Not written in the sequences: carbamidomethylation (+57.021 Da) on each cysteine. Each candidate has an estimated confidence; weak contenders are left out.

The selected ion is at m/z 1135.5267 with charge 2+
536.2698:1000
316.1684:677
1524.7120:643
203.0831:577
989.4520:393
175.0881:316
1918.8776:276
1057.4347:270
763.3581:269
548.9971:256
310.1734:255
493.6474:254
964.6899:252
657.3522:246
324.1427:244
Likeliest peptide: MAIVESDPEEENYKVPEYK
Est. probability: 0.90
Cleavages seen: 5 of 18 | Protein match: Intermembrane lipid transfer protein VPS13A (VPS13A, Q96RL7) | Location: 1812-1830 | Organism: Homo sapiens | Observed mass: 2269.039 Da | Order not shown by the fragments: M1-A2, V4-D7, P8-V15, P16-E17, Y18-K19
Ion assignments:
m/z 536.2698: y4
m/z 316.1684: b3
m/z 1524.7120: y12
m/z 203.0831: b2
m/z 175.0881: a2
m/z 310.1734: y2

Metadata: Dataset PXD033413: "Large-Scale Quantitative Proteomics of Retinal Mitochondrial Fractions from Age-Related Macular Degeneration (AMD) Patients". Taxonomy: Homo sapiens. Experimental condition: material: retinal pigment epithelium, organelle-enriched fraction; clinical group: early AMD (Minnesota Grading System stage 2). For digestion, trypsin was used. Measurements were performed with Orbitrap Fusion Lumos as the instrument.